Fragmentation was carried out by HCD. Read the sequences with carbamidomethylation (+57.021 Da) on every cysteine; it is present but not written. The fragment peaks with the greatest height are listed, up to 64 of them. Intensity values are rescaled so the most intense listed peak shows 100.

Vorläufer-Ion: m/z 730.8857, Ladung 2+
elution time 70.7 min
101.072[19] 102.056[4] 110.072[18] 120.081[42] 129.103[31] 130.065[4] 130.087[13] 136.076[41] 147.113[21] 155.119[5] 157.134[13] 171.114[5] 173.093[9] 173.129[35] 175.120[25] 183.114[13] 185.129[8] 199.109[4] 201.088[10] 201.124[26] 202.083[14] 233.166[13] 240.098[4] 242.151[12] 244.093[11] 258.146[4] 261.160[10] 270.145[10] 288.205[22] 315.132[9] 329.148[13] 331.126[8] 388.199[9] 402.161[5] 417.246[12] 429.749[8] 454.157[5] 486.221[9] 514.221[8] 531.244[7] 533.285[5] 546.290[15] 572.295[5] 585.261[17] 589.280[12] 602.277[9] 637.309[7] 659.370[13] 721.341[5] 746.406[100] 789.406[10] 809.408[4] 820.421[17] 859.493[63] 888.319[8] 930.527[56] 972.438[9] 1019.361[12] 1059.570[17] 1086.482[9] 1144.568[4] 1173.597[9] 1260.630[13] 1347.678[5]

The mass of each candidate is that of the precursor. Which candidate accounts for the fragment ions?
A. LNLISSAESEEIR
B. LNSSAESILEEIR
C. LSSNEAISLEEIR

C. How many b and y ions match? 5 for A, 9 for B and 15 for C.

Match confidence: 0.99
Explained peaks:
102.056,E immonium
157.134,AI-CO internal
173.093,EA-CO internal
173.129,a2+
175.120,y1+
183.114,b2-H2O+
185.129,AI internal
201.088,EA internal
201.124,b2+
202.083,SN internal
244.093,NE internal
270.145,b3-H2O+
288.205,y2+
315.132,NEA internal
331.126,SNE internal
402.161,SNEA internal
417.246,y3+
514.221,b5-NH3+
531.244,b5+
546.290,y4+
585.261,b6-NH3+
602.277,b6+
659.370,y5+
746.406,y6+
859.493,y7+
930.527,y8+
1059.570,y9+
1173.597,y10+
1260.630,y11+
1347.678,y12+